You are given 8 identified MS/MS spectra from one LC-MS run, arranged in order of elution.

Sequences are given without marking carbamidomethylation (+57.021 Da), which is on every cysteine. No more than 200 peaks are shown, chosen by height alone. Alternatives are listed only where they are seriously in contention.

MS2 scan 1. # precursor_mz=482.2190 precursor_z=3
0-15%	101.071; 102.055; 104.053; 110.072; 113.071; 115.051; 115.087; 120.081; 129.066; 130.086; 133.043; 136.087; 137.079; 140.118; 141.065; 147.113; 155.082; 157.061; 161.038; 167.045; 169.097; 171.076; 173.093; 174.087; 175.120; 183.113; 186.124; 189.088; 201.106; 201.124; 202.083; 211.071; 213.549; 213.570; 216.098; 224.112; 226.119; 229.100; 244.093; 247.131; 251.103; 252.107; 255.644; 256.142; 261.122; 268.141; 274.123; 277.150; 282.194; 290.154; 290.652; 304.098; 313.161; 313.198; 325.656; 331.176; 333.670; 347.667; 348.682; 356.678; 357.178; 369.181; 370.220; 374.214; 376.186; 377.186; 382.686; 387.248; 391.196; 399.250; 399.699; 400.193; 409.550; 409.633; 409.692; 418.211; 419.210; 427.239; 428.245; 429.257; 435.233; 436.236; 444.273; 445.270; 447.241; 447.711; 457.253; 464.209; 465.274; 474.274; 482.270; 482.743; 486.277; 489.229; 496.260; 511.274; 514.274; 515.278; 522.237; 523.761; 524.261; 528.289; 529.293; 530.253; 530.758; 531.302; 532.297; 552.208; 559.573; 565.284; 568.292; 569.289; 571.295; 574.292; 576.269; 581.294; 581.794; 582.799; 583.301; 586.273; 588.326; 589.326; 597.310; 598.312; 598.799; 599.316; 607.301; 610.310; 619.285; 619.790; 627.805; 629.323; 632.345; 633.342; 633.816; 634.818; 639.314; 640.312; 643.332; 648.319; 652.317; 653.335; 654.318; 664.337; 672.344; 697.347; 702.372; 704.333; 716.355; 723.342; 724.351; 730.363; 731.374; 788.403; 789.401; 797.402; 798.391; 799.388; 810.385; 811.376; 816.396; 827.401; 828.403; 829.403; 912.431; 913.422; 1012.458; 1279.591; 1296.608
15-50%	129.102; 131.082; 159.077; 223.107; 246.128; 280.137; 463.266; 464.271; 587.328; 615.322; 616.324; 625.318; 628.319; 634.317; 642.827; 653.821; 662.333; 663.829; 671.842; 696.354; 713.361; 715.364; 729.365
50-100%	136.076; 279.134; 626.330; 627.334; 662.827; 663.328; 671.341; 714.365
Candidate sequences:
1. CIAGMDTAGGHAQR [probable]
Mods: only the fixed ones; Calculated monoisotopic mass: 1443.6347 Da
Assigned peaks: 101.071 [immonium Q]; 104.053 [immonium M]; 110.072 [immonium H]; 133.043 [a1]; 175.120 [y1]; 246.128 [a2]; 247.131 [a2 M+1]; 256.142 [y4^2]; 274.123 [b2]; 313.161 [y6^2]; 348.682 [y7^2]; 374.214 [y3]; 447.711 [y9-H2O^2]; 511.274 [y4]; 522.237 [y10^2]; 568.292 [y5]; 586.273 [y12^2]; 625.318 [y6]; 696.354 [y7]; 797.402 [y8]; 912.431 [y9]

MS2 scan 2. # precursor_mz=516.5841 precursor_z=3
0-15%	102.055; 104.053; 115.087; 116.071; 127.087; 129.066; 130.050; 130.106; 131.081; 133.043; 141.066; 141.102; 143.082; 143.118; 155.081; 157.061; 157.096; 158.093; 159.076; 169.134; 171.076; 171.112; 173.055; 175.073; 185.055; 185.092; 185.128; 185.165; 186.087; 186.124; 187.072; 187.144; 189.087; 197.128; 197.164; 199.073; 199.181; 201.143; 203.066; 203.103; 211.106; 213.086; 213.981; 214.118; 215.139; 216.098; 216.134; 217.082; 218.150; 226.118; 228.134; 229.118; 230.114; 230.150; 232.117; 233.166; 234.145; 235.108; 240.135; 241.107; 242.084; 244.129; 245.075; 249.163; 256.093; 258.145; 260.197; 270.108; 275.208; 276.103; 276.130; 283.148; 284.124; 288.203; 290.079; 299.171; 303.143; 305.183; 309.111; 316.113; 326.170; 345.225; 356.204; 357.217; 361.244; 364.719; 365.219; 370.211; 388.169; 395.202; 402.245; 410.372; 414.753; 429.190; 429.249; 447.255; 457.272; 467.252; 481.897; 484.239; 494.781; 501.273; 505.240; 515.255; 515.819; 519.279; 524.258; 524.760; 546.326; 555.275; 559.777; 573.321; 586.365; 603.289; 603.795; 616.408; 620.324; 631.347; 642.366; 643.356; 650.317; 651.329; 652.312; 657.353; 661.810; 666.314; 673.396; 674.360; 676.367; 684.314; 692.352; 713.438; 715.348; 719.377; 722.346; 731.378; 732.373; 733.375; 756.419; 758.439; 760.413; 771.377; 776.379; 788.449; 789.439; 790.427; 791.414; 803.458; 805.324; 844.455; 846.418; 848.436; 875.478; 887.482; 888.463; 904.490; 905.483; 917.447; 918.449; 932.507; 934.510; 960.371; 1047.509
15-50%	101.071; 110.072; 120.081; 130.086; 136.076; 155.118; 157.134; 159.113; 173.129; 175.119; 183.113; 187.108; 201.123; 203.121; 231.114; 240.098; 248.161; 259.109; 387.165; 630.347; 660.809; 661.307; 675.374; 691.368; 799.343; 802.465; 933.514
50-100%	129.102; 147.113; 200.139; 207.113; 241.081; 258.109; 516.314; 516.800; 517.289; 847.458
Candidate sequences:
1. NLDSACEKGPDITK [confident]
Mods: only the fixed ones; Calculated monoisotopic mass: 1546.7297 Da
Assigned peaks: 102.055 [immonium E]; 116.071 [y2-NH3^2]; 129.102 [y1-H2O]; 130.086 [y1-NH3]; 130.106 [y1-H2O M+1]; 133.043 [immonium C(cam)]; 147.113 [y1]; 200.139 [a2]; 201.143 [a2 M+1]; 211.106 [b2-NH3]; 228.134 [b2]; 230.150 [y2-H2O]; 248.161 [y2]; 249.163 [y2 M+1]; 361.244 [y3]; 524.258 [y9^2]; 524.760 [y9^2 M+1]; 559.777 [y10^2]; 573.321 [y5]; 603.289 [y11^2]; 603.795 [y11^2 M+1]; 630.347 [y6]; 631.347 [y6 M+1]; 660.809 [y12^2]; 661.307 [y12^2 M+1]; 661.810 [y12^2 M+2]; 758.439 [y7]; 887.482 [y8]; 1047.509 [y9]
Probably mixed in: VGSLEVAQTK (2+, m/z 516.29): 157.096 [b2]; 244.129 [b3]; 447.255 [y4]; 546.326 [y5]; 788.449 [y7]; 875.478 [y8]; 932.507 [y9]

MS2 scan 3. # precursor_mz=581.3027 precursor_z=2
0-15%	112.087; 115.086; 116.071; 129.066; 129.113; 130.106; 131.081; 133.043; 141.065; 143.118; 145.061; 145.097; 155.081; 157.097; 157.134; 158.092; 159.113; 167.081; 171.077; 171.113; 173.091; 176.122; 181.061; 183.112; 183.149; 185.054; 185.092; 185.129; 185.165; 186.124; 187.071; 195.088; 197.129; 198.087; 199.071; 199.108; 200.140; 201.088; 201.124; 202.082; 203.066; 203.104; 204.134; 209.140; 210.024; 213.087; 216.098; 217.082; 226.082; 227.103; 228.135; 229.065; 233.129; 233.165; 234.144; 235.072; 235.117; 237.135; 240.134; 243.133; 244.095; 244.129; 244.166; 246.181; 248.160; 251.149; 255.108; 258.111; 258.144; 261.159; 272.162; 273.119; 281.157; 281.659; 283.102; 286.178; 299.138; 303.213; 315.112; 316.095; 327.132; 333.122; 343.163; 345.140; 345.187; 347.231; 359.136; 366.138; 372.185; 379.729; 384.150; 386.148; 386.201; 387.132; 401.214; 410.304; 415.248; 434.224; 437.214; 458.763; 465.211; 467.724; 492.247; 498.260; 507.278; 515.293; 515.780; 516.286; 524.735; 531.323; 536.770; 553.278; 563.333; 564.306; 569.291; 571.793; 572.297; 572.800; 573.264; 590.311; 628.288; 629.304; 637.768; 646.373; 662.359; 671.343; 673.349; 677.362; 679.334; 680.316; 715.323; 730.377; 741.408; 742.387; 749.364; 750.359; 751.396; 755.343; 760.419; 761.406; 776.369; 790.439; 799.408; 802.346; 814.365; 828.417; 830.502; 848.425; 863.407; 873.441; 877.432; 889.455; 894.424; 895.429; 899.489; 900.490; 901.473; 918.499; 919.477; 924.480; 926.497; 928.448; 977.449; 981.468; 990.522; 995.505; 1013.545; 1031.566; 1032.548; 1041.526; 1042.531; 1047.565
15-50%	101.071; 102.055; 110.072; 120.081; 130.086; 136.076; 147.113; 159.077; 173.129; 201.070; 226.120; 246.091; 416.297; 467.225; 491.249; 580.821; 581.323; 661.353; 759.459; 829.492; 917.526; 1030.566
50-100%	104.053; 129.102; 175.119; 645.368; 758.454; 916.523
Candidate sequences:
1. MNSALNDLKR [confident]
Mods: none; Calculated monoisotopic mass: 1160.5972 Da; Protein match: Unconventional myosin-VI (DPMN_128365, A0A9D4JXB7); Location: 913-922
Assigned peaks: 104.053 [immonium M]; 112.087 [immonium R-NH3]; 129.113 [immonium R]; 158.092 [y1-NH3]; 175.119 [y1]; 176.122 [y1 M+1]; 229.065 [b2-NH3]; 246.091 [b2]; 255.108 [NSA-H2O internal]; 272.162 [SAL internal]; 273.119 [NSA internal]; 303.213 [y2]; 315.112 [b3-H2O]; 316.095 [b3-NH3]; 333.122 [b3]; 343.163 [LND internal]; 379.729 [y6^2]; 386.148 [b4-H2O]; 386.201 [NSAL internal]; 387.132 [b4-NH3]; 415.248 [y7^2]; 416.297 [y3]; 458.763 [y8^2]; 507.278 [y9-NH3^2]; 515.780 [y9^2]; 516.286 [y9^2 M+1]; 531.323 [y4]; 572.297 [parent-H2O^2]; 572.800 [parent-NH3^2]; 645.368 [y5]; 646.373 [y5 M+1]; 758.454 [y6]; 759.459 [y6 M+1]; 829.492 [y7]; 830.502 [y7 M+1]; 899.489 [y8-NH3]; 900.490 [y8-NH3 M+1]; 916.523 [y8]; 917.526 [y8 M+1]; 1013.545 [y9-NH3]; 1030.566 [y9]; 1031.566 [y9 M+1]

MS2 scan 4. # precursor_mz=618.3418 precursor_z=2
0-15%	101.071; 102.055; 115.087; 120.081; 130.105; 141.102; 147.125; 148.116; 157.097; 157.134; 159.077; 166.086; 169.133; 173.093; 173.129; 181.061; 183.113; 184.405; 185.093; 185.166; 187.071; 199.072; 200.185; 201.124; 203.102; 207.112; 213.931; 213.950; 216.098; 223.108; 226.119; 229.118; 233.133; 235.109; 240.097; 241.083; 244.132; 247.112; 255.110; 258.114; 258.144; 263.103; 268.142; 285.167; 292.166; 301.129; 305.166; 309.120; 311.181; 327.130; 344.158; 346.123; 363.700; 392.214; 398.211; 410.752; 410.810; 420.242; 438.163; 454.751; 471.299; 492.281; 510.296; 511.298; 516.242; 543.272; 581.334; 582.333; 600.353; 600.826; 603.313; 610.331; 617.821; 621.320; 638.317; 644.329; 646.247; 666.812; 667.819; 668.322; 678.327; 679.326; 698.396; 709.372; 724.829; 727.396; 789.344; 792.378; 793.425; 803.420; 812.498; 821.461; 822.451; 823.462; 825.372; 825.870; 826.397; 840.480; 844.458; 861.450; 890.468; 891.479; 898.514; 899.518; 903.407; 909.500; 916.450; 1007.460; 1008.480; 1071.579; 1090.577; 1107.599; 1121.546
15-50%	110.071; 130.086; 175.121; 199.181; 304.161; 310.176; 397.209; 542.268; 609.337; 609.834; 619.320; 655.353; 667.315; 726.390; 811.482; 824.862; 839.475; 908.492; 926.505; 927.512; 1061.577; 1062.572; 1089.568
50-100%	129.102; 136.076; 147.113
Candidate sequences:
1. QRQEIALSYK [confident]
Mods: none; Calculated monoisotopic mass: 1234.6670 Da
Assigned peaks: 101.071 [a1]; 102.055 [immonium E]; 129.102 [y1-H2O]; 130.086 [y1-NH3]; 130.105 [y1-H2O M+1]; 136.076 [immonium Y]; 147.113 [y1]; 148.116 [y1 M+1]; 173.129 [LS-CO internal]; 183.113 [LS-H2O internal]; 201.124 [LS internal]; 268.142 [b2-NH3]; 285.167 [b2]; 292.166 [y2-H2O]; 310.176 [y2]; 311.181 [y2 M+1]; 363.700 [b6^2]; 397.209 [y3]; 398.211 [y3 M+1]; 420.242 [b7^2]; 454.751 [b8-H2O^2]; 492.281 [y4-H2O]; 510.296 [y4]; 511.298 [y4 M+1]; 542.268 [b4]; 543.272 [b4 M+1]; 581.334 [y5]; 582.333 [y5 M+1]; 609.337 [parent-H2O^2]; 609.834 [parent-NH3^2]; 610.331 [parent-NH3^2 M+1]; 655.353 [b5]; 698.396 [a6]; 726.390 [b6]; 727.396 [b6 M+1]; 811.482 [a7]; 821.461 [b7-H2O]; 822.451 [b7-NH3]; 823.462 [y7]; 839.475 [b7]; 840.480 [b7 M+1]; 898.514 [a8]; 899.518 [a8 M+1]; 908.492 [b8-H2O]; 909.500 [b8-H2O M+1]; 926.505 [b8]; 927.512 [b8 M+1]; 1061.577 [a9]; 1062.572 [a9 M+1]; 1089.568 [b9]; 1090.577 [b9 M+1]

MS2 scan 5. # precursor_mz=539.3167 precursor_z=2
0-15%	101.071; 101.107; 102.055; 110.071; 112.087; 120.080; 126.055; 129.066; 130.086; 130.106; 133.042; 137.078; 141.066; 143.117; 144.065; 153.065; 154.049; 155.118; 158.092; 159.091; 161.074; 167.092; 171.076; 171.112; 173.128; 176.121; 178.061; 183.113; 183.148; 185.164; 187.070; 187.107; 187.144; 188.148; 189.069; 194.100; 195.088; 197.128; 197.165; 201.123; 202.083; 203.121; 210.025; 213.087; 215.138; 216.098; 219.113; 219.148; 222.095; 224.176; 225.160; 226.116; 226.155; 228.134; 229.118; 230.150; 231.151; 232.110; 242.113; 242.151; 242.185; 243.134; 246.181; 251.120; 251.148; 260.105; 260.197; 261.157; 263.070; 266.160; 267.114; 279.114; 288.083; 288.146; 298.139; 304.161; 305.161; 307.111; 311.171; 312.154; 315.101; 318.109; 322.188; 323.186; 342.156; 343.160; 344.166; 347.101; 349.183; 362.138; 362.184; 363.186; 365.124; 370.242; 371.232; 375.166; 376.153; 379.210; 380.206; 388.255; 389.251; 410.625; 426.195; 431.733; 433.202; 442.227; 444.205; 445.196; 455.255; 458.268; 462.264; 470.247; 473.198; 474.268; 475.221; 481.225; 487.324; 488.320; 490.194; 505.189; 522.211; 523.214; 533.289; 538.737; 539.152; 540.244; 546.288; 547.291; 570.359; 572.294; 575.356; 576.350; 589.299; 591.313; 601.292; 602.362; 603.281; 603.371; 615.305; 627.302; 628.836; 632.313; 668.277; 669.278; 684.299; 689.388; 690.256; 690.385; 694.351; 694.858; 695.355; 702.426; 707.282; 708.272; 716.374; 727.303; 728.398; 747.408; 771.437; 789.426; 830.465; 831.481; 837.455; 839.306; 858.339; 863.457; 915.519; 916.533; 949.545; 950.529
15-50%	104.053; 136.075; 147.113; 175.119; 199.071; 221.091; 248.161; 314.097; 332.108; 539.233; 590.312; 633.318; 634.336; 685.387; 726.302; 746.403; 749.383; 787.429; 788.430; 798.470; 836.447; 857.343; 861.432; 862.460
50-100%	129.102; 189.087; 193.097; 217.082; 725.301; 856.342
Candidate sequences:
1. KLFVGGLDTK [probable]
Mods: none; Calculated monoisotopic mass: 1076.6230 Da; Protein match: RRM domain-containing protein (DPMN_128758, A0A9D4H026); Location: 21-30
Assigned peaks: 101.107 [a1]; 120.080 [immonium F]; 129.102 [y1-H2O]; 130.086 [y1-NH3]; 130.106 [y1-H2O M+1]; 147.113 [y1]; 224.176 [b2-H2O]; 225.160 [b2-NH3]; 230.150 [y2-H2O]; 242.185 [b2]; 248.161 [y2]; 363.186 [y3]; 389.251 [b3]; 488.320 [b4]; 533.289 [y5]; 572.294 [y6-H2O]; 590.312 [y6]; 591.313 [y6 M+1]; 602.362 [b6]; 689.388 [y7]; 690.385 [y7 M+1]; 830.465 [b8]; 836.447 [y8]; 837.455 [y8 M+1]; 949.545 [y9]

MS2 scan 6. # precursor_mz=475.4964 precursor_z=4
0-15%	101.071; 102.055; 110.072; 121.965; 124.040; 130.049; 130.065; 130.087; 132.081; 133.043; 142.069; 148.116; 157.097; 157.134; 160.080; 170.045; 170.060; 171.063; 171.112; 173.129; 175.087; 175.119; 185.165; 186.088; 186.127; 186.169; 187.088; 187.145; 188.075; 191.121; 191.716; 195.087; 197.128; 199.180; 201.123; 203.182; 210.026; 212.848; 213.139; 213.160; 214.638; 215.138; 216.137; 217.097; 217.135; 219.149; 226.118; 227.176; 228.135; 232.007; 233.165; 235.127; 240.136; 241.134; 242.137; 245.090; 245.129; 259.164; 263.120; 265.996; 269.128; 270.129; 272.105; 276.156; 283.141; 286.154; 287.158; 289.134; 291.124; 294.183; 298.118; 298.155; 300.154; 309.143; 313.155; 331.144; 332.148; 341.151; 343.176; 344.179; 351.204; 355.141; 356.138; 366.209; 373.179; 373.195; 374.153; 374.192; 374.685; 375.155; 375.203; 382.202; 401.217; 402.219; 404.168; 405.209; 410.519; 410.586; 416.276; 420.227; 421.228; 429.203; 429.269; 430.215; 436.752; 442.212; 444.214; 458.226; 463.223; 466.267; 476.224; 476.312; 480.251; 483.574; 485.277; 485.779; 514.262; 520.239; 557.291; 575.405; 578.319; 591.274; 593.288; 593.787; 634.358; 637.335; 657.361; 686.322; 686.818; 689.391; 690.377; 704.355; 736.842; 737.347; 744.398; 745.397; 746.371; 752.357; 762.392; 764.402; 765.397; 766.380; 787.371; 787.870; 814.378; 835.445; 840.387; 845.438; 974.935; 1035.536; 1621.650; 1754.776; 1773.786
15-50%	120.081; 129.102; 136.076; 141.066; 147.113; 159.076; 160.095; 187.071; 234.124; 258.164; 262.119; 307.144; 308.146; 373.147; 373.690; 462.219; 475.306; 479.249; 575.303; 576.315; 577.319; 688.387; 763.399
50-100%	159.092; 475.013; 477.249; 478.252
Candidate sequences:
1. VLLTTGEHEYNKYGFK [probable]
Mods: none; Calculated monoisotopic mass: 1897.9574 Da; Protein match: Mandelate racemase/muconate lactonizing enzyme C-terminal domain-containing protein (DPMN_032299, A0A9D4M4F7); Location: 273-288
Assigned peaks: 102.055 [immonium E]; 110.072 [immonium H]; 120.081 [immonium F]; 129.102 [y1-H2O]; 130.087 [y1-NH3]; 136.076 [immonium Y]; 147.113 [y1]; 148.116 [y1 M+1]; 185.165 [a2]; 186.169 [a2 M+1]; 213.160 [b2]; 294.183 [y2]; 351.204 [y3]; 514.262 [y4]; 593.288 [y9^2]; 593.787 [y9^2 M+1]; 686.322 [y11^2]; 686.818 [y11^2 M+1]; 736.842 [y12^2]; 737.347 [y12^2 M+1]; 766.380 [b13-NH3^2]; 787.371 [y13^2]; 787.870 [y13^2 M+1]

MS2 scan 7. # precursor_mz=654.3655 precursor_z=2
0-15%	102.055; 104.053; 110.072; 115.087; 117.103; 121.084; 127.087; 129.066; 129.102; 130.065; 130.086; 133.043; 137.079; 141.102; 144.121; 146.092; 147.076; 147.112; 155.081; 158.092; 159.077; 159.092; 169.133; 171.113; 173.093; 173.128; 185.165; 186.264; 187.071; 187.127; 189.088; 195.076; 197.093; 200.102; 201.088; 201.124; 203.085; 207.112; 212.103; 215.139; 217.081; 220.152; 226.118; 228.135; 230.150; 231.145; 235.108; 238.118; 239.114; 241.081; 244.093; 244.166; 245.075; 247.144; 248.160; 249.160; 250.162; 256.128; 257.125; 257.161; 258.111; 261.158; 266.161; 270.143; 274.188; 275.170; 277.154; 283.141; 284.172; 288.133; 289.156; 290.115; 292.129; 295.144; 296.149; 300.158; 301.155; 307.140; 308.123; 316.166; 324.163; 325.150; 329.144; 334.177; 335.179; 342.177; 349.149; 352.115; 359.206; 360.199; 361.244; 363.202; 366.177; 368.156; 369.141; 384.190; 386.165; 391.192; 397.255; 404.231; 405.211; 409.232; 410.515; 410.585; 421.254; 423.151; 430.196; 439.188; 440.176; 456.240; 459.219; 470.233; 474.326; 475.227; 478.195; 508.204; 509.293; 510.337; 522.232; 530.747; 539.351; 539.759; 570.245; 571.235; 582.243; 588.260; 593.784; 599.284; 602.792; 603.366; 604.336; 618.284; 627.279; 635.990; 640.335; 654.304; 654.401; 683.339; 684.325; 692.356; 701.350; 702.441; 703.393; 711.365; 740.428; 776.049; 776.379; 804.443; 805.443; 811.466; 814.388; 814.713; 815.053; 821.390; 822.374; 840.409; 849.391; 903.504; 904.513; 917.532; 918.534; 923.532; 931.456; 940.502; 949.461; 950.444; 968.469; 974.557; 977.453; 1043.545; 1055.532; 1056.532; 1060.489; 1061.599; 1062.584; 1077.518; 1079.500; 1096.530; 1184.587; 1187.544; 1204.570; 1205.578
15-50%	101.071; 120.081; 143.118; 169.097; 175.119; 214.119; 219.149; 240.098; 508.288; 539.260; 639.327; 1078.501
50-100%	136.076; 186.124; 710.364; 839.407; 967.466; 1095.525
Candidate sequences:
1. VFSASNVELITK [probable]
Mods: none; Calculated monoisotopic mass: 1306.7133 Da; Protein match: Ankyrin repeat domain-containing protein (DPMN_010266, A0A9D4N2V2); Location: 141-152
Assigned peaks: 102.055 [immonium E]; 120.081 [immonium F]; 121.084 [immonium F M+1]; 129.102 [y1-H2O]; 130.086 [y1-NH3]; 147.112 [y1]; 219.149 [a2]; 220.152 [a2 M+1]; 230.150 [y2-H2O]; 247.144 [b2]; 248.160 [y2]; 316.166 [b3-H2O]; 334.177 [b3]; 335.179 [b3 M+1]; 361.244 [y3]; 405.211 [b4]; 474.326 [y4]; 603.366 [y5]; 702.441 [y6]; 903.504 [y8]; 904.513 [y8 M+1]; 974.557 [y9]; 1043.545 [b10-NH3]; 1061.599 [y10]

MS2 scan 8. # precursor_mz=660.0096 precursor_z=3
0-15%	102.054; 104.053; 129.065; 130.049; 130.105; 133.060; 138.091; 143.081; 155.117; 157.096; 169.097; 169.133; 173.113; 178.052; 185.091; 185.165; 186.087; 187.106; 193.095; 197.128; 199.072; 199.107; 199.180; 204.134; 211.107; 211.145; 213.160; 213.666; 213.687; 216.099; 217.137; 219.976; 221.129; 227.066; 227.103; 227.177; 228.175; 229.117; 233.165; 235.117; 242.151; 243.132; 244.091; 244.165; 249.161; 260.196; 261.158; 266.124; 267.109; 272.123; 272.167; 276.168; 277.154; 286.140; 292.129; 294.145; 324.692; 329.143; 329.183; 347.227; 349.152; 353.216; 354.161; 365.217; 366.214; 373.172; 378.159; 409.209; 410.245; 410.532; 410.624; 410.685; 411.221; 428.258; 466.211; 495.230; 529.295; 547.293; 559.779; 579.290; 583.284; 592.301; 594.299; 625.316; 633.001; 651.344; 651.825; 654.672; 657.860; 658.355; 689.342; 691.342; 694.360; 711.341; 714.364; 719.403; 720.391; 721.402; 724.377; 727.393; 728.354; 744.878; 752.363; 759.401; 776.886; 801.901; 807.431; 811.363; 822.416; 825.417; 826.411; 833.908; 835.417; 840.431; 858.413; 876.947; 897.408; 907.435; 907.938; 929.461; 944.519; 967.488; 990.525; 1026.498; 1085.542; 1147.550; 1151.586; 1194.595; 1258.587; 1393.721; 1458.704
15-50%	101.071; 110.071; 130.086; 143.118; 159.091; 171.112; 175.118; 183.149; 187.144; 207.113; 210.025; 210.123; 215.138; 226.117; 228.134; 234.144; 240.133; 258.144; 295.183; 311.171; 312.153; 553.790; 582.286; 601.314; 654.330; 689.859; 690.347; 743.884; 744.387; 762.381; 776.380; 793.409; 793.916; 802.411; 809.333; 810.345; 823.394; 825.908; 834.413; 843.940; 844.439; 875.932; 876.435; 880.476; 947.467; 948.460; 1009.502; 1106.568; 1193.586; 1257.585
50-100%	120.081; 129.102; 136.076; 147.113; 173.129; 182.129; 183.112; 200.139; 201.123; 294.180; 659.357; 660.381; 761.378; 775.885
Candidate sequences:
1. QVTVGDINTARPGM[Oxidation]LDFK [probable]
Mods: oxidation on M14; Calculated monoisotopic mass: 1976.9990 Da; Protein match: ACB domain-containing protein (DPMN_064346, A0A9D4CDN6); Location: 33-50
Assigned peaks: 101.071 [a1]; 104.053 [immonium M]; 120.081 [immonium F]; 129.102 [y1-H2O]; 130.086 [y1-NH3]; 130.105 [y1-H2O M+1]; 147.113 [y1]; 200.139 [a2]; 210.123 [b2-H2O]; 211.107 [b2-NH3]; 228.134 [b2]; 240.133 [TVG-H2O internal]; 258.144 [TVG internal]; 272.123 [VGD internal]; 276.168 [y2-H2O]; 277.154 [y2-NH3]; 286.140 [GDI internal]; 294.180 [y2]; 295.183 [y2 M+1]; 311.171 [b3-H2O]; 312.153 [b3-NH3]; 329.183 [b3]; 373.172 [TVGD internal]; 409.209 [y3]; 411.221 [b4-NH3]; 582.286 [b6-H2O]; 654.330 [parent-NH3^3]; 657.860 [y12-CH4SO^2]; 689.859 [y12^2]; 743.884 [y14-CH4SO^2]; 744.387 [y14-CH4SO^2 M+1]; 759.401 [y7-CH4SO]; 775.885 [y14^2]; 776.380 [y14^2 M+1]; 776.886 [y14^2 M+2]; 823.394 [y7]; 825.417 [y15^2]; 833.908 [b16-H2O^2]; 834.413 [b16-NH3^2]; 843.940 [y16-CH4SO^2]; 844.439 [y16-CH4SO^2 M+1]; 875.932 [y16^2]; 876.435 [y16^2 M+1]; 1151.586 [y10]

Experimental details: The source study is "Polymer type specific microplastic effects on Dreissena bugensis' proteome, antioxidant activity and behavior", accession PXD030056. Sample origin: Dreissena rostriformis bugensis. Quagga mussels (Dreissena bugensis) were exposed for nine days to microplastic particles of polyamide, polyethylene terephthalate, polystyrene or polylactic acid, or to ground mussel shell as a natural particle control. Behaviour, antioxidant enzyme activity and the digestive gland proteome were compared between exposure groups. Digestive gland lysed in urea/thiourea/CHAPS buffer, sonicated, reduced, alkylated and trypsin-digested in solution; nano-LC on PepMap C18 (50 cm) with 170 min gradient; Q Exactive HF-X data-dependent acquisition, top 15. Recorded for this sample: material: digestive gland. Protease: trypsin. Which instrument? Q Exactive HF-X.